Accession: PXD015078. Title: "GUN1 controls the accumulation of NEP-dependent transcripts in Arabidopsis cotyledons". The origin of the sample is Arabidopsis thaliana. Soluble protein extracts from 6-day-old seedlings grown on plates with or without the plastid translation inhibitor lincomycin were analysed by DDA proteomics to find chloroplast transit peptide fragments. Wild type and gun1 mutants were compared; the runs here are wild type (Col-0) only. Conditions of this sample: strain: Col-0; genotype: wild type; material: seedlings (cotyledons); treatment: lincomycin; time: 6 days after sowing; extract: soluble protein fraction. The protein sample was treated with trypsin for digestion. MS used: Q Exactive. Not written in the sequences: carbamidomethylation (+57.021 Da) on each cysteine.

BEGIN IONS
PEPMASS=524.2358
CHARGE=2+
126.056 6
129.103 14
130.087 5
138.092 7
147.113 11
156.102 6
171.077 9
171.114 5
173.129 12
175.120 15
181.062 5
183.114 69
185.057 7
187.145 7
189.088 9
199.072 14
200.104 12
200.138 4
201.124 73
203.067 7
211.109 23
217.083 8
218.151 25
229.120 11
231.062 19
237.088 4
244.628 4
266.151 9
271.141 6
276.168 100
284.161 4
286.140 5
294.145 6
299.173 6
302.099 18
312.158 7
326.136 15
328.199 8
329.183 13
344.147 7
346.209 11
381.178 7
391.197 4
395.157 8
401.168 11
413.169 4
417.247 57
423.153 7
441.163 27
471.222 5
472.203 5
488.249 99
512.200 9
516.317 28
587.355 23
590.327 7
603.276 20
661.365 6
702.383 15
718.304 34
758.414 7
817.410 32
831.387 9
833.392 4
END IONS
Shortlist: {"ESLDDPDTR": "99%"}
PTMs: none; Molecular formula: C41H66N12O20; Error: +5.2 ppm; Explained intensity: 33%; Bond coverage: 7 of 8; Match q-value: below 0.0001; Neutral mass: 1046.457 Da
Annotation: y1+ 175.120, a2+ 189.088, b2-H2O+ 199.072, b2+ 217.083, y4++ 244.628, y2+ 276.168, b3-H2O+ 312.158, int LDD 344.147, y3+ 391.197, y4-NH3+ 471.222, y4+ 488.249, y5+ 603.276, y6+ 718.304, y7+ 831.387